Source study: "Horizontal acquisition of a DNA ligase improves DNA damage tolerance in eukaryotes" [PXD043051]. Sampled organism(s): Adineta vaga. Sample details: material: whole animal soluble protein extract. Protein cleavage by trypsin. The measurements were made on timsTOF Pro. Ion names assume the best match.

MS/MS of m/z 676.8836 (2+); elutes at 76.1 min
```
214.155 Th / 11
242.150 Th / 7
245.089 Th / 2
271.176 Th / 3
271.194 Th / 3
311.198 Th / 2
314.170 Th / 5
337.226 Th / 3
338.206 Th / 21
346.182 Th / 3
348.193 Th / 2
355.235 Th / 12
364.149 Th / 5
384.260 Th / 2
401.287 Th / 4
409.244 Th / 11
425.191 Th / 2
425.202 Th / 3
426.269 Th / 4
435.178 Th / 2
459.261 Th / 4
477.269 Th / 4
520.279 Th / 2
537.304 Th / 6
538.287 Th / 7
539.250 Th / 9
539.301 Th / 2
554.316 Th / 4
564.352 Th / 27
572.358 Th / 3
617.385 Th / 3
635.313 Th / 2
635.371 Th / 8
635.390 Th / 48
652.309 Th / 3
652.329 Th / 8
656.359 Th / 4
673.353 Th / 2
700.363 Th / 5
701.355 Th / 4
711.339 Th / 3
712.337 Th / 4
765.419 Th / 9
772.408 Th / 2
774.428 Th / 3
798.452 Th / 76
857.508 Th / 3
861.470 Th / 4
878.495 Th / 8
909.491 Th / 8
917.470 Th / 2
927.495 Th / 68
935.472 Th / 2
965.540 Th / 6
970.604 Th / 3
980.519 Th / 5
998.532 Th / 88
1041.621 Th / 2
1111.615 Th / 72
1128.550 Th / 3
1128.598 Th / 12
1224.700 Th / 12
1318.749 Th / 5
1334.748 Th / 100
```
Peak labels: 998.532 -> y8, 798.452 -> y6, 1111.615 -> y9, 927.495 -> y7, 635.390 -> y5, 564.352 -> y4, 338.206 -> b3-NH3, 1224.700 -> y10, 355.235 -> b3, 214.155 -> a2, 409.244 -> b4-NH3, 909.491 -> y7-H2O, 538.287 -> b5-NH3, 242.150 -> b2, 537.304 -> b5-H2O, 314.170 -> int(LAE), 364.149 -> int(AEY), 980.519 -> y8-H2O, 700.363 -> b6-H2O, 701.355 -> b6-NH3, 401.287 -> y3, 426.269 -> b4, 337.226 -> b3-H2O, 271.176 -> y2-NH3, 348.193 -> int(AYL), 384.260 -> y3-NH3
Match: QLLAEYAYLLR 99%
PTMs: none
Chemical formula: C64H101N15O17
Monoisotopic mass: 1351.7500 Da
Precursor neutral mass: 1351.753 Da
Residues the ladder does not order: L9-R11